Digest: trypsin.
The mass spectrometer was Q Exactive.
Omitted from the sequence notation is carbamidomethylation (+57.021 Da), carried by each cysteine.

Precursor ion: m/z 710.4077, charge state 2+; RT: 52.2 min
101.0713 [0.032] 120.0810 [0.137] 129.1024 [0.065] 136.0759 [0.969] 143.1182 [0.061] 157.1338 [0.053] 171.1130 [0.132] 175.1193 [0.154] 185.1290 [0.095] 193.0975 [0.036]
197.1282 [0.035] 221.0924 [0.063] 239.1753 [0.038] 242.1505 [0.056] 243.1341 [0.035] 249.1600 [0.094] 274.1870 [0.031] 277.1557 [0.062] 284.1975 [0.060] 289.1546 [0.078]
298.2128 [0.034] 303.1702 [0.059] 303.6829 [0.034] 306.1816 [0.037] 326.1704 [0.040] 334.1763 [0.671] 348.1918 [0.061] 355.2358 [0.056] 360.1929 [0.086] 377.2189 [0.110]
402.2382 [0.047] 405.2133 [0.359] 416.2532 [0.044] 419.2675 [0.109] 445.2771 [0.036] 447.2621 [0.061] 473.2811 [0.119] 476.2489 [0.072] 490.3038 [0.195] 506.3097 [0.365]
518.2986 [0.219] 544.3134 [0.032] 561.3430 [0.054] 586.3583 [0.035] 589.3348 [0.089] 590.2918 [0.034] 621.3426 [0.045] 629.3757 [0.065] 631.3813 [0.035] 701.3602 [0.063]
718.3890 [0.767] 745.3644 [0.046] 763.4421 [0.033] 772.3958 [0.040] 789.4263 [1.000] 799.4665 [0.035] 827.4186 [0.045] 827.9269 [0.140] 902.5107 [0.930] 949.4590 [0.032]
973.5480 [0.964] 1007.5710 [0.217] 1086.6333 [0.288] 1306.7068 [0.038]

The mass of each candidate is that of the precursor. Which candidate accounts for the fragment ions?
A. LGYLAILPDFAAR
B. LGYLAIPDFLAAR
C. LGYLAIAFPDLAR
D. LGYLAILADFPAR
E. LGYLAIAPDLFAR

The answer is E, LGYLAIAPDLFAR.

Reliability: 99%
Matched peaks:
m/z 175.1193: y1 +R
m/z 506.3097: y4 +LFA
m/z 621.3426: y5 +D
m/z 718.3890: y6 +P
m/z 789.4263: y7 +A
m/z 902.5107: y8 +I
m/z 973.5480: y9 +A
m/z 1086.6333: y10 +L
m/z 1306.7068: y12 +GY
m/z 171.1130: b2 +LG
m/z 334.1763: b3 +Y
m/z 447.2621: b4 +L
m/z 518.2986: b5 +A
m/z 631.3813: b6 +I
m/z 799.4665: b8 +AP
m/z 701.3602: y6-NH3
m/z 772.3958: y7-NH3
m/z 143.1182: a2
m/z 306.1816: a3
m/z 419.2675: a4
m/z 490.3038: a5
m/z 157.1338: int LA-CO
m/z 185.1290: int LA
m/z 193.0975: int GY-CO
m/z 221.0924: int GY
m/z 249.1600: int YL-CO
m/z 277.1557: int YL
m/z 298.2128: int LAI
m/z 326.1704: int PDL
m/z 348.1918: int YLA
m/z 405.2133: int GYLA
m/z 120.0810: imm(F)
m/z 136.0759: imm(Y)